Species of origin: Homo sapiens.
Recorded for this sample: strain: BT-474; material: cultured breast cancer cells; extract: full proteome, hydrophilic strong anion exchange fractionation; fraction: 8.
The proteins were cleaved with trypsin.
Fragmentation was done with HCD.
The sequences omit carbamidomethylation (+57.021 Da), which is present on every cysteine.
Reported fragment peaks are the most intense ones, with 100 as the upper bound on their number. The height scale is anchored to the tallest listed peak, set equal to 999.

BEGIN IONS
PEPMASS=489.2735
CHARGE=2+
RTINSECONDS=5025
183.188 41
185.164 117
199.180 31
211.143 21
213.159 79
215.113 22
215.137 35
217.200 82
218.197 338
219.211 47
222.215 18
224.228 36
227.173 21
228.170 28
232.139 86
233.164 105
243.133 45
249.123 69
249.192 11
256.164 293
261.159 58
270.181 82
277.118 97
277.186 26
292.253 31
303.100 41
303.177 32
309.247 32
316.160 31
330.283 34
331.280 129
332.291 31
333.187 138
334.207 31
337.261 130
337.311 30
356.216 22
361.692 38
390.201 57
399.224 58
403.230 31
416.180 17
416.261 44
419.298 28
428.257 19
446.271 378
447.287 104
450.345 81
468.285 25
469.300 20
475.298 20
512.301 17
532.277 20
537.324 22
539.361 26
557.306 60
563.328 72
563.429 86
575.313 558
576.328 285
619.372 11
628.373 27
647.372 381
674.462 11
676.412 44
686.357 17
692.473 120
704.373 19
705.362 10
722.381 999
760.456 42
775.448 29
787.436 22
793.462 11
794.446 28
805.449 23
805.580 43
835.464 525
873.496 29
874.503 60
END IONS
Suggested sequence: (+43.01)-VLFELTGR
Certainty: 0.99
Modifications: carbamylation on the N-terminus | Explained intensity: 53% | Bond coverage: 6 of 7 | Taxon: Homo sapiens | Observed mass: 976.532 Da | Order not shown by the fragments: G7-R8
Annotation:
215.113	y2-NH3
215.137	int LT
228.170	a2
232.139	y2
233.164	int LF-CO
243.133	int EL
249.123	int FE-CO
256.164	b2
261.159	int LF
277.118	int FE
316.160	y3-NH3
333.187	y3
361.692	y6 2+
390.201	int LFE
403.230	b3
428.257	y4-H2O
446.271	y4
532.277	b4
557.306	y5-H2O
575.313	y5
704.373	y6-H2O
722.381	y6
835.464	y7